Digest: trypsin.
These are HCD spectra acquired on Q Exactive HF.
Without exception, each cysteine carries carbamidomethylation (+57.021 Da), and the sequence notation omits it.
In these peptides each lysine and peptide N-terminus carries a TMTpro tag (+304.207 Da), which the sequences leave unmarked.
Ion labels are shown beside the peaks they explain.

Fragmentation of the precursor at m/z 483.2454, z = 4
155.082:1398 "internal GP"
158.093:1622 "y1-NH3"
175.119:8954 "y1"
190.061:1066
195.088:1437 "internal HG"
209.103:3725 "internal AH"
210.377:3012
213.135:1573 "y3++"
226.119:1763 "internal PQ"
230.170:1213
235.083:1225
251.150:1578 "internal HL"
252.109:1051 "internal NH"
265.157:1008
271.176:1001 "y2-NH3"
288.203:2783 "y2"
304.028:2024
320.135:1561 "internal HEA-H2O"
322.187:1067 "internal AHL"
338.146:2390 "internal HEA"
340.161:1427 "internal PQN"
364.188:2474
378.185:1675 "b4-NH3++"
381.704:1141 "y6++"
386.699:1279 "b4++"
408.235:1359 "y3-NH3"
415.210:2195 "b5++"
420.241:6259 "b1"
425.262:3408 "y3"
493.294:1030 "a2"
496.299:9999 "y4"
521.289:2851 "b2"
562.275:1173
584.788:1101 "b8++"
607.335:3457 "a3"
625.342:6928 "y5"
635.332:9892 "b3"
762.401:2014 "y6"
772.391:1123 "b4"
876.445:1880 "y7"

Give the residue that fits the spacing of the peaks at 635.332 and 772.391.
Subtraction gives 137.059, which matches the residue mass of histidine (H) (137.059).

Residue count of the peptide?
Residues: 14.

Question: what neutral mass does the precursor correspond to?
M = (m/z − 1.00728) × 4 = 1928.952 Da.

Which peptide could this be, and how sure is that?
1) DTNHGPQNHEAHLR - confident, 99%